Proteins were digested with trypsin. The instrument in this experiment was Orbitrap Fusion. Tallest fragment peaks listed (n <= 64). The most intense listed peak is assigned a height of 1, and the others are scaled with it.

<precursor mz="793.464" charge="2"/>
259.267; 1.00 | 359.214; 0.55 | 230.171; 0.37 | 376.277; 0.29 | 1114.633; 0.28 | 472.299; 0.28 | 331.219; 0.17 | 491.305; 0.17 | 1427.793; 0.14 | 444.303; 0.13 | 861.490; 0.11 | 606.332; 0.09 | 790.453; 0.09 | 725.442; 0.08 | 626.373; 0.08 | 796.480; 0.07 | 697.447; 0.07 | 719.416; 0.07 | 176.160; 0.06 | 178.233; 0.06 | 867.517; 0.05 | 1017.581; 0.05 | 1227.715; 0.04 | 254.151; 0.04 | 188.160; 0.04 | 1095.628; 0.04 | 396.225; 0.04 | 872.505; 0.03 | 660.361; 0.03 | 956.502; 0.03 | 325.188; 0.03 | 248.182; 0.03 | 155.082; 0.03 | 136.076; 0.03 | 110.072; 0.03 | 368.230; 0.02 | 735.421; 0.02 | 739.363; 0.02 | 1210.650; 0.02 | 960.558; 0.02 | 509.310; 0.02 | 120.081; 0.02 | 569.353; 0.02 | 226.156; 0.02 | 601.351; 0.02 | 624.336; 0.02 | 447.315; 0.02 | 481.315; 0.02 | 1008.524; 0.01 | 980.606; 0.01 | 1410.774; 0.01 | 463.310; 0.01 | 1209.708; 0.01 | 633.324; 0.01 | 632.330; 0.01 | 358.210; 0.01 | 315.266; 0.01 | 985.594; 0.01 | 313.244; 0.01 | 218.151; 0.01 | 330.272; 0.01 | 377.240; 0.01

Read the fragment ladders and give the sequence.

For the precursor at m/z 793.464 in charge state 2+, the neutral mass is 1584.913 Da.

y ions in order from the C-terminus, measured from water plus a proton (19.018):
y1 376.277: +357.259 = K(+229.16)
y2 491.305: +115.028 = D
y3 606.332: +115.027 = maybe D
y4 719.416: +113.084 = L/I
y5 790.453: +71.037 = A
y6 861.490: +71.037 = A
y7 960.558: +99.068 = V
y8 1017.581: +57.023 = G
y9 1114.633: +97.052 = P
y10 1227.715: +113.082 = L/I
From the last y ion to the whole peptide (MH+): 358.21 = E with the terminal +229.16

Reading from the N-terminal end, the b series starts at a proton (1.007):
b1 359.214: +358.207 = E with the terminal +229.16
b2 472.299: +113.085 = L/I
b3 569.353: +97.054 = P
b4 626.373: +57.020 = G
b5 725.442: +99.069 = V
b6 796.480: +71.038 = A
b7 867.517: +71.037 = A
b8 980.606: +113.089 = L/I
b9 1095.628: +115.022 = maybe D
b10 1210.650: +115.022 = D
Taking water and the last b ion from MH+ leaves 357.26 = K(+229.16)

That gives [TMT6plex]-ELPGVAAL[gap 115.022]DK[TMT6plex]; these steps do not settle the rest. Any L could be I.

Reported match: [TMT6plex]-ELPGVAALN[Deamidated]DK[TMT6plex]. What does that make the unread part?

115.022 = N[Deamidated] (calculated 115.027)
Whole peptide: calculated 1584.913 Da, measured 1584.913.

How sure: 99%
Fragment annotation:
m/z 359.214: b1
m/z 230.171: intact tag
m/z 376.277: y1
m/z 1114.633: y9
m/z 472.299: b2
m/z 331.219: a1
m/z 491.305: y2
m/z 444.303: a2
m/z 861.490: y6
m/z 606.332: y3
m/z 790.453: y5
m/z 725.442: b5
m/z 626.373: b4
m/z 796.480: b6
m/z 697.447: a5
m/z 719.416: y4
m/z 867.517: b7
m/z 1017.581: y8
m/z 1227.715: y10
m/z 254.151: int. PGV
m/z 1095.628: b9
m/z 396.225: int. PGVAA
m/z 325.188: int. PGVA
m/z 155.082: int. PG
m/z 1210.650: b10
m/z 960.558: y7
m/z 509.310: int. PGVAAL
m/z 569.353: b3
m/z 980.606: b8
m/z 1209.708: y10-18